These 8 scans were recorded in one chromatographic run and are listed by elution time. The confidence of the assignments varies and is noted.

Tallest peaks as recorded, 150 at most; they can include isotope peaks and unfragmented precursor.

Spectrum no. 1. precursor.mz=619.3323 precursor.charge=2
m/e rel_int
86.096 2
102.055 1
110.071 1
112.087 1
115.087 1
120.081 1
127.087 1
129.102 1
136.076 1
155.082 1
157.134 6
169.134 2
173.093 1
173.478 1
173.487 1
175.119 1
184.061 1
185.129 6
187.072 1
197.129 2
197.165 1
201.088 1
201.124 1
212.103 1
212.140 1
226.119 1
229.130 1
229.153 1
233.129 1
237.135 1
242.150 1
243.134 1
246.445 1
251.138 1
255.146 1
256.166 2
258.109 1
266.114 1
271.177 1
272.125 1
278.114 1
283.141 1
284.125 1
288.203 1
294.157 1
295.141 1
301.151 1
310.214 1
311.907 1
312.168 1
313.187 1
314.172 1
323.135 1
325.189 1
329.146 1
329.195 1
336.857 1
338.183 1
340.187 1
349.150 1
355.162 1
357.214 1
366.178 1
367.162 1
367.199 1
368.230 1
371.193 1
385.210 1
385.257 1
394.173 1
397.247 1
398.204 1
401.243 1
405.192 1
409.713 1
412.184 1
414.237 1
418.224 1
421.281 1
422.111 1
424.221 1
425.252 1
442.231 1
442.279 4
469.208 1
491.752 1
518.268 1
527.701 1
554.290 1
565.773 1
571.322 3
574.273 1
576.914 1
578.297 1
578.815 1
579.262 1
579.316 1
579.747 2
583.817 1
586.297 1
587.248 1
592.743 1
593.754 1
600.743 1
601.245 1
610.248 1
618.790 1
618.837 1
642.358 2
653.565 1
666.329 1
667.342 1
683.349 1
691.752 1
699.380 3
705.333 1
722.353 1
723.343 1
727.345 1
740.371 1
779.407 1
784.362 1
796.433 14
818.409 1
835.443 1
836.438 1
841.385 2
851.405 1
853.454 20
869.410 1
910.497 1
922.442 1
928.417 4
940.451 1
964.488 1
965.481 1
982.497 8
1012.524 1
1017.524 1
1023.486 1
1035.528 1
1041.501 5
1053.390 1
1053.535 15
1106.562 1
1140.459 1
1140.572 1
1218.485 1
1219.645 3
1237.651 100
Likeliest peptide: ALAEGPGAEGPRL
How sure: confident, 99%
Could also be: none found
Marked peaks: 1237.651 -> parent+, 853.454 -> y9+, 1053.535 -> y11+, 796.433 -> y8+, 982.497 -> y10+, 185.129 -> b2+, 157.134 -> a2+, 442.279 -> y4+, 699.380 -> y7+, 571.322 -> y5+, 86.096 -> imm. L/I, 256.166 -> b3+, 642.358 -> y6+, 201.088 -> internal AE, 258.109 -> internal AEG, 385.210 -> b4+, 442.231 -> b5+, 1106.562 -> b12+, 155.082 -> internal GP, 964.488 -> y10-H2O+, 491.752 -> y10++, 368.230 -> y3-NH3+, 357.214 -> a4+, 127.087 -> internal GP-CO, 779.407 -> y8-NH3+, 173.093 -> internal AE-CO, 667.342 -> b8+, 425.252 -> y4-NH3+, 412.184 -> internal PGAEG, 385.257 -> y3+, 271.177 -> y2-NH3+, 226.119 -> internal PGA, 414.237 -> a5+, 212.103 -> internal GPG, 518.268 -> y11-H2O++, 835.443 -> y9-H2O+, 314.172 -> internal LAE, 371.193 -> internal LAEG, 355.162 -> internal AEGP, 284.125 -> internal EGP, 283.141 -> internal GPGA, 1035.528 -> y11-H2O+, 288.203 -> y2+, 102.055 -> imm. E, 266.114 -> internal EGP-H2O, 583.817 -> y12++, 187.072 -> internal EG, 367.199 -> b4-H2O+, 578.297 -> b7-H2O+, 418.224 -> y9-H2O++, 554.290 -> y5-NH3+, 424.221 -> b5-H2O+, 112.087 -> imm. R-NH3

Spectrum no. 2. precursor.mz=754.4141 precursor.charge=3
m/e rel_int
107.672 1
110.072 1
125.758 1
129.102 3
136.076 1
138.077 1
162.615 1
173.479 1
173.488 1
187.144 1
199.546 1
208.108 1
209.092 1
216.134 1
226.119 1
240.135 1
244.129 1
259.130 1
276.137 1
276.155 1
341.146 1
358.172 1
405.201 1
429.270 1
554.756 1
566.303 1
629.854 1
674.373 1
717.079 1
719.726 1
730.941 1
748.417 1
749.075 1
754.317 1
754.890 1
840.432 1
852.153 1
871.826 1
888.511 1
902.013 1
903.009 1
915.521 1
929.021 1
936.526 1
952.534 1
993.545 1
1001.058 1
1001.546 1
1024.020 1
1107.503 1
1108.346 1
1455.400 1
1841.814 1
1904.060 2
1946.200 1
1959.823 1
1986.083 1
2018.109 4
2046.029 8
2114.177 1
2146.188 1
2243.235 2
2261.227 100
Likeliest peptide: DKNTDTLSKKELKELLEKE
How sure: fairly confident, 90%
Could also be: none found
Marked peaks: 2261.227 -> parent+, 2018.109 -> y17+, 1904.060 -> y16+, 1986.083 -> b17+, 2146.188 -> y18+, 2114.177 -> b18+, 226.119 -> b2-H2O+, 276.155 -> y2+, 902.013 -> y15++, 888.511 -> y7+, 929.021 -> b16++, 358.172 -> b3+, 566.303 -> b10++, 244.129 -> b2+, 405.201 -> y3+, 216.134 -> a2+, 952.534 -> y16++, 259.130 -> y2-NH3+, 993.545 -> b17++, 341.146 -> b3-NH3+, 748.417 -> parent-H2O+++

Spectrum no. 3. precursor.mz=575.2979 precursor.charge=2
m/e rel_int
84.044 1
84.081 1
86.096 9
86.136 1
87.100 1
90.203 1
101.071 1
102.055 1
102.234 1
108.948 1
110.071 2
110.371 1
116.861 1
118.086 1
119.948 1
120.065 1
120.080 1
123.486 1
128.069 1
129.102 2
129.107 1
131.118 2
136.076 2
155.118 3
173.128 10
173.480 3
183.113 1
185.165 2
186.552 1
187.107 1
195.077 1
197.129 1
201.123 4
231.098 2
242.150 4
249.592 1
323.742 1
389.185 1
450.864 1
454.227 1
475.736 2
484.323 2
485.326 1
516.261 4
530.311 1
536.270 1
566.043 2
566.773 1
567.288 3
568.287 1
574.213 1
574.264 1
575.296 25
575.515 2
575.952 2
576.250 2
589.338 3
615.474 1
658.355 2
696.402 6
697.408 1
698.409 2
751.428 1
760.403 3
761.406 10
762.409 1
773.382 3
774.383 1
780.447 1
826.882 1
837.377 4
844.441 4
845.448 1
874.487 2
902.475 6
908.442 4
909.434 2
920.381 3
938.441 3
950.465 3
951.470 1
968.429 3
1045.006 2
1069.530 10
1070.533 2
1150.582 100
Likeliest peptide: unassigned

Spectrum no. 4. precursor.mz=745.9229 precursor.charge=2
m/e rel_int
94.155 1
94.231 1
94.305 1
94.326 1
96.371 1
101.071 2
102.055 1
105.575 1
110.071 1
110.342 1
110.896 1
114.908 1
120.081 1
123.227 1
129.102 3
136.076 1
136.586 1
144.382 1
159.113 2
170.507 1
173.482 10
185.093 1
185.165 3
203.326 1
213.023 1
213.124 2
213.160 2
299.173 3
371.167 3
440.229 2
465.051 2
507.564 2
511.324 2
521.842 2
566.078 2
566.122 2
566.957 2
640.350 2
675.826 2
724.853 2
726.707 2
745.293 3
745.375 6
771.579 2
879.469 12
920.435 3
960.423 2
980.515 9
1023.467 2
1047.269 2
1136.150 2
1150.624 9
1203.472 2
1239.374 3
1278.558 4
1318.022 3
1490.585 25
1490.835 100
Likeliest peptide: unknown

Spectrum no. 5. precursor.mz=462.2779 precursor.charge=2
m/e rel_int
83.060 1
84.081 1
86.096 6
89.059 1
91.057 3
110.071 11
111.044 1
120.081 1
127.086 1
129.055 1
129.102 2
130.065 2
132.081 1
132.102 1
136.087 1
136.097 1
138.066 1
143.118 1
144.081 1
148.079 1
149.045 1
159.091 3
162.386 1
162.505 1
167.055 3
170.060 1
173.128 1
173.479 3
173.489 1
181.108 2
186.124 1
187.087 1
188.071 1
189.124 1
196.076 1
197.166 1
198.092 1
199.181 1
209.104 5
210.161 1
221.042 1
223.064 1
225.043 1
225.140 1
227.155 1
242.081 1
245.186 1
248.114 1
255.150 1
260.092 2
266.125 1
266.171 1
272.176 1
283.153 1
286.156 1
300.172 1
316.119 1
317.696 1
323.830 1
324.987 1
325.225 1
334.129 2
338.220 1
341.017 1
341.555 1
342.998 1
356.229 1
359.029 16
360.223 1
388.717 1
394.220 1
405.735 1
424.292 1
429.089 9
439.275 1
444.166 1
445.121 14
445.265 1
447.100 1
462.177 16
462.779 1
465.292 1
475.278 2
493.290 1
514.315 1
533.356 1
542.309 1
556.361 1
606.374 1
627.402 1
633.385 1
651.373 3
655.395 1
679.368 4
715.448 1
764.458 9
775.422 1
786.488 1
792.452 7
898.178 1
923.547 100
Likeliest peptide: HAGKVWLI
How sure: fairly confident, 95%
Could also be: none found
Marked peaks: 923.547 -> parent+, 110.071 -> imm. H, 764.458 -> a7+, 792.452 -> b7+, 86.096 -> imm. L/I, 209.104 -> b2+, 679.368 -> b6+, 651.373 -> a6+, 159.091 -> imm. W, 181.108 -> a2+, 475.278 -> b5-H2O+, 394.220 -> b4+, 786.488 -> y7+, 84.081 -> imm. K-NH3, 248.114 -> b3-H2O+, 266.125 -> b3+, 775.422 -> b7-NH3+, 245.186 -> y2+, 715.448 -> y6+, 493.290 -> b5+, 132.102 -> y1+, 465.292 -> a5+

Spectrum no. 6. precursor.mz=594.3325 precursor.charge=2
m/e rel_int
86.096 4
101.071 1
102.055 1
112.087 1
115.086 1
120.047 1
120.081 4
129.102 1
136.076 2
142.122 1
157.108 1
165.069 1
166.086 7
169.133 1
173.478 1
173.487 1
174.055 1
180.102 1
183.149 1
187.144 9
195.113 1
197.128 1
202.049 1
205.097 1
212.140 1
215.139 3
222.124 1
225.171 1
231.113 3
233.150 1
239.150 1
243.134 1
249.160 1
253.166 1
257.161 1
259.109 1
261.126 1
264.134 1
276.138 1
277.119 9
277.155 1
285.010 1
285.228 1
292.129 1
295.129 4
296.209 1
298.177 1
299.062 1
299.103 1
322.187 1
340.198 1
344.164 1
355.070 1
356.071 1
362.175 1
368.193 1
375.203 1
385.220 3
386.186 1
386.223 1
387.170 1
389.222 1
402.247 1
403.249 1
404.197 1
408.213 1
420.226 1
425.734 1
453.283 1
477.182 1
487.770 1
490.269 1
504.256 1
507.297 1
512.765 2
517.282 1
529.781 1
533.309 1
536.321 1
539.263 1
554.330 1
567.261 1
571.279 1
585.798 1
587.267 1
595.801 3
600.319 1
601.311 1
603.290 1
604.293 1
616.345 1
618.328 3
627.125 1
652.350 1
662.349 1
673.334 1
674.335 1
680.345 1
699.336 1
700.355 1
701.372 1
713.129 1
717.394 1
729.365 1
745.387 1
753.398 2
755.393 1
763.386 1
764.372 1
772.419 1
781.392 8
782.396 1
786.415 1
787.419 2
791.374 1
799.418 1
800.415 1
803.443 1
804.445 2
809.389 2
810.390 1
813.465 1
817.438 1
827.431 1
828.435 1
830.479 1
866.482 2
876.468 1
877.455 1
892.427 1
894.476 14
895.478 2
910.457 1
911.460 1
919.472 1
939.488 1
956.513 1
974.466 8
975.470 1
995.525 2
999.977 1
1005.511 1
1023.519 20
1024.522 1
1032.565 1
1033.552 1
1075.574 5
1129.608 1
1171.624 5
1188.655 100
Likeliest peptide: no peptide assigned
Part of the spectrum fits: TLM(+15.99)KQYIEF, 2+, precursor 594.80. Ions: 166.086 -> y1+, 215.139 -> b2+, 295.129 -> y2+, 362.175 -> b3+, 408.213 -> y3+, 490.269 -> b4+, 571.279 -> y4+, 618.328 -> b5+, 699.336 -> y5+, 781.392 -> b6+, 827.431 -> y6+, 894.476 -> b7+, 974.466 -> y7+, 1023.519 -> b8+

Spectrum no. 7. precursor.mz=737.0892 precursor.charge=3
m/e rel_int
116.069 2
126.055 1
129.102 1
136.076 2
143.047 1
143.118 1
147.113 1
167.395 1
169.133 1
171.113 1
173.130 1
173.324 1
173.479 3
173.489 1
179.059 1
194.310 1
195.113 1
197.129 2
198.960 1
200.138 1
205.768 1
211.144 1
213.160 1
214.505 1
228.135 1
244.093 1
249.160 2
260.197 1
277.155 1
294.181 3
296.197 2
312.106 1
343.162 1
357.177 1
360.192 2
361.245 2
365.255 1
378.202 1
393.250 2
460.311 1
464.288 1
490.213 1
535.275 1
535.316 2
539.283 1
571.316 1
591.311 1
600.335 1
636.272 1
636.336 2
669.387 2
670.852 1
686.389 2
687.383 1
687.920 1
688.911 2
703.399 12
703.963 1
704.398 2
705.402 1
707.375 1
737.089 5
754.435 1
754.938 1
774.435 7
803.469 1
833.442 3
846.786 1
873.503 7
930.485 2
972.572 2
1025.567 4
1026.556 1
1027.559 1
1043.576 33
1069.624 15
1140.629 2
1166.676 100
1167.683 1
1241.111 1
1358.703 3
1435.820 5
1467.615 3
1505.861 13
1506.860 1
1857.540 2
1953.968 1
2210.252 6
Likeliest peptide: YLTVNIEPLPPVVAGDAVTLK
How sure: confident, 99%
Could also be: none found
Marked peaks: 1166.676 -> y12+, 1043.576 -> b9+, 1069.624 -> y11+, 1505.861 -> y15+, 703.399 -> y7+, 774.435 -> y8+, 873.503 -> y9+, 737.089 -> parent+++, 1435.820 -> b13+, 1025.567 -> b9-H2O+, 294.181 -> internal PPV, 833.442 -> b7+, 704.398 -> y7+ isotope, 1140.629 -> b10+, 360.192 -> b3-H2O+, 688.911 -> y14++, 296.197 -> internal PVV, 361.245 -> y3+, 249.160 -> a2+, 535.316 -> y11++, 686.389 -> b6-H2O+, 972.572 -> y10+, 136.076 -> imm. Y, 930.485 -> b8+, 393.250 -> internal PPVV, 197.129 -> internal PV, 464.288 -> internal PPVVA, 169.133 -> internal PV-CO, 378.202 -> b3+, 228.135 -> internal NI, 244.093 -> internal AGD, 539.283 -> internal PVVAGD, 129.102 -> y1-H2O+, 343.162 -> internal VAGD, 147.113 -> y1+, 195.113 -> internal PP, 260.197 -> y2+, 357.177 -> internal NIE, 591.311 -> b5+, 1026.556 -> b9-NH3+, 277.155 -> b2+, 1506.860 -> y15+ isotope, 1027.559 -> b9-NH3+ isotope, 200.138 -> internal NI-CO, 211.144 -> internal PL, 171.113 -> internal VA, 460.311 -> y4+, 143.118 -> internal VA-CO, 1167.683 -> y12+ isotope, 705.402 -> y7+ 2nd isotope

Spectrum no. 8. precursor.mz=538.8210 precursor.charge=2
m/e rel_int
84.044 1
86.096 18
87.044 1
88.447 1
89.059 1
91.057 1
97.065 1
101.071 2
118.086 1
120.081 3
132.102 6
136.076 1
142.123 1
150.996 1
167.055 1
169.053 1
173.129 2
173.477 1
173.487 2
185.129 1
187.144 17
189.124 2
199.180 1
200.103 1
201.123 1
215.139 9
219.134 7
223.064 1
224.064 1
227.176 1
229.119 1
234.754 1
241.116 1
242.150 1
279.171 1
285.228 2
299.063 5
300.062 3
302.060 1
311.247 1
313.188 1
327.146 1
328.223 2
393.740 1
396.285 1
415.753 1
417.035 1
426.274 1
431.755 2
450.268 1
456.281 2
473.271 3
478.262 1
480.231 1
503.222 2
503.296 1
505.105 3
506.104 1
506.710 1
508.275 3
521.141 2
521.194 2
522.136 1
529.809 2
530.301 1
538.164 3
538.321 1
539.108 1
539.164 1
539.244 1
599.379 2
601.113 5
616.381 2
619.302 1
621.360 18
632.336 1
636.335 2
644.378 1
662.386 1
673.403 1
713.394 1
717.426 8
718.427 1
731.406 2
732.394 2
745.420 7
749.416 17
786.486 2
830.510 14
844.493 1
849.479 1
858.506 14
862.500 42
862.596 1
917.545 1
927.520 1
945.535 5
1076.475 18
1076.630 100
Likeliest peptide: ITISRSSISL
How sure: fairly confident, 95%
Could also be: none found
Marked peaks: 1076.630 -> parent+, 862.500 -> y8+, 86.096 -> imm. L/I, 187.144 -> a2+, 749.416 -> y7+, 830.510 -> a8+, 858.506 -> b8+, 215.139 -> b2+, 717.426 -> a7+, 745.420 -> b7+, 219.134 -> y2+, 132.102 -> y1+, 945.535 -> b9+, 473.271 -> b9++, 731.406 -> y7-H2O+, 328.223 -> b3+, 431.755 -> y8++, 732.394 -> y7-NH3+, 529.809 -> parent-H2O++, 917.545 -> a9+, 662.386 -> y6+, 927.520 -> b9-H2O+, 844.493 -> y8-H2O+, 644.378 -> y6-H2O+, 530.301 -> parent-NH3++, 201.123 -> y2-H2O+, 718.427 -> a7+ isotope

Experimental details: Sample source (organism): Homo sapiens. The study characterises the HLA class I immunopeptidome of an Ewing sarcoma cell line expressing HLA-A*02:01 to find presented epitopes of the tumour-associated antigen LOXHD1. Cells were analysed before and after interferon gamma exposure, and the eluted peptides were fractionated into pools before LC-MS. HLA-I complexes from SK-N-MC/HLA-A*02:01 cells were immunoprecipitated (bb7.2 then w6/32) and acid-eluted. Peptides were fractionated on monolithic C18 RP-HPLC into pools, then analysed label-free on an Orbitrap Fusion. Peptides analyzed as is, no protease digest. The measurements were made on Orbitrap Fusion.